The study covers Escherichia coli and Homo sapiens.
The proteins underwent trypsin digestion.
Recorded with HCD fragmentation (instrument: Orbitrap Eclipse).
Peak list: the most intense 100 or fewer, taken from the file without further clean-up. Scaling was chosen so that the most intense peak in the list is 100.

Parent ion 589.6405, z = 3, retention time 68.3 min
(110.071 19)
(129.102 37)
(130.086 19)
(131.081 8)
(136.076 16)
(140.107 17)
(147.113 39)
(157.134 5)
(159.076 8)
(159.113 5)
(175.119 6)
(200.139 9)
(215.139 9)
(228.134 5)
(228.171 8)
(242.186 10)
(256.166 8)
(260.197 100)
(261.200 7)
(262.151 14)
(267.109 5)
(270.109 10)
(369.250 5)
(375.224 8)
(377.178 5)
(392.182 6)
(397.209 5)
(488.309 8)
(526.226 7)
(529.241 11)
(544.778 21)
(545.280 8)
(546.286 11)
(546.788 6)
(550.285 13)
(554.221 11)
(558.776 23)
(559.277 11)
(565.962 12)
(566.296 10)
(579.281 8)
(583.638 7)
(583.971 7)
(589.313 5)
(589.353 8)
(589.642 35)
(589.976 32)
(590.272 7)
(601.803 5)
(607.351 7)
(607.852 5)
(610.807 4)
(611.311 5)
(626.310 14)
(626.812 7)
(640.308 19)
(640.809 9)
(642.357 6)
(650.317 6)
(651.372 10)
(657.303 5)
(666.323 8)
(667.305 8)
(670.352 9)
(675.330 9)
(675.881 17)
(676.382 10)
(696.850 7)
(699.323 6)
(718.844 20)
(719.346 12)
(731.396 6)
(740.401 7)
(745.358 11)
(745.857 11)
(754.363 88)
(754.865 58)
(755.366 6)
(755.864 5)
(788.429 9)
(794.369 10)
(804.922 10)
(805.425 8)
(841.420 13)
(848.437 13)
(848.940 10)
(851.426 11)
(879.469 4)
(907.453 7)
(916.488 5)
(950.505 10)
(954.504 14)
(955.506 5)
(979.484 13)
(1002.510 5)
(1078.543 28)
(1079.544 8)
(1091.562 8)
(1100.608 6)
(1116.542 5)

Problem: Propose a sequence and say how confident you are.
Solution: ASEEHLK[Propionyl]QHYIDLK - fairly high

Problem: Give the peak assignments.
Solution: 110.071: imm(H), 129.102: y1-H2O, 130.086: y1-NH3, 131.081: a2, 136.076: imm(Y), 147.113: y1, 159.076: b2, 242.186: y2-H2O, 260.197: y2, 261.200: y2+i, 267.109: int EH, 270.109: b3-H2O, 375.224: y3, 392.182: int YID, 488.309: y4, 526.226: a5, 529.241: int HYID, 554.221: b5, 558.776: b9^2, 559.277: b9^2+i, 565.962: y13^3, 566.296: y13^3+i, 583.638: precursor-H2O^3, 583.971: precursor-H2O^3+i, 589.642: precursor^3, 589.976: precursor^3+i, 607.351: y9^2, 607.852: y9^2+i, 640.308: b10^2, 640.809: b10^2+i, 651.372: y5, 667.305: b6, 675.881: y10^2, 676.382: y10^2+i, 696.850: b11^2, 731.396: y11-H2O^2, 740.401: y11^2, 745.358: b12-H2O^2, 745.857: b12-H2O^2+i, 754.363: b12^2, 754.865: b12^2+i, 755.366: b12^2+2i, 755.864: b12^2+3i, 788.429: y6, 804.922: y12^2, 805.425: y12^2+i, 848.437: y13^2, 848.940: y13^2+i, 851.426: b7, 916.488: y7, 979.484: b8, 1100.608: y8, 1116.542: b9